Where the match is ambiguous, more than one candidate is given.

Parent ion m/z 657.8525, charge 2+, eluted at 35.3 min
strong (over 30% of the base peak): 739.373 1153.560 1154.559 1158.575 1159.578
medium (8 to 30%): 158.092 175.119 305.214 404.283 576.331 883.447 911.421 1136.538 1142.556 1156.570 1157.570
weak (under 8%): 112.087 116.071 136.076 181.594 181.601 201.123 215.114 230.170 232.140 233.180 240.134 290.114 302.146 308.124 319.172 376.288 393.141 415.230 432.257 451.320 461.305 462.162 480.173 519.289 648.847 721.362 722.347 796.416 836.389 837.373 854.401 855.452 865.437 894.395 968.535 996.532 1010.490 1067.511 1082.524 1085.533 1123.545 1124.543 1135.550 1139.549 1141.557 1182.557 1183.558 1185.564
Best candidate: [+304.2071]-VGDYGSLSGR, probability 0.99
Mods: a TMTpro tag on the N-terminus | Elemental formula: C50[13C]7H92N14[15N]2O19 | Share of listed intensity explained: 49% | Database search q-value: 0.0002
What each peak is: 739.373 = y7, 576.331 = b3, 175.119 = y1, 911.421 = y9, 404.283 = b1, 883.447 = b6, 158.092 = y1-NH3, 305.214 = tag ion, 376.288 = a1, 865.437 = b6-H2O, 302.146 = y3-NH3, 136.076 = Y immonium, 796.416 = b5, 721.362 = y7-H2O, 319.172 = y3, 722.347 = y7-NH3, 308.124 = int(YGS), 648.847 = prec-H2O(2+), 215.114 = y2-NH3, 232.140 = y2, 854.401 = y8, 432.257 = y4, 855.452 = a6, 519.289 = y5, 837.373 = y8-NH3, 112.087 = R-NH3 immonium, 996.532 = b7, 290.114 = int(YGS-H2O), 415.230 = y4-NH3, 836.389 = y8-H2O, 201.123 = int(SL), 894.395 = y9-NH3, 461.305 = b2, 968.535 = a7, 393.141 = int(GDYG)

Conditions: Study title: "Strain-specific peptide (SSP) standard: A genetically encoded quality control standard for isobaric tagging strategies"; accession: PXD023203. organism=Mus musculus. A TMTpro 16-plex reference sample built from liver proteomes of eight genetically divergent mouse strains serves as a standard to measure reporter-ion interference, using peptides carrying strain-specific missense variants. The same mixed standard was injected in triplicate with three acquisition methods (high-resolution MS2, SPS-MS3, real-time-search MS3), each with and without FAIMS ion mobility. Sample details: material: liver; mixed channels: liver from 8 mouse strains (129S1/SvImJ, A/J, C57BL/6J, CAST/EiJ, NOD/ShiLtJ, NZO/HlLtJ, PWK/PhJ, WSB/EiJ). Proteolysis was carried out with trypsin. Data were collected with HCD fragmentation on Orbitrap Eclipse.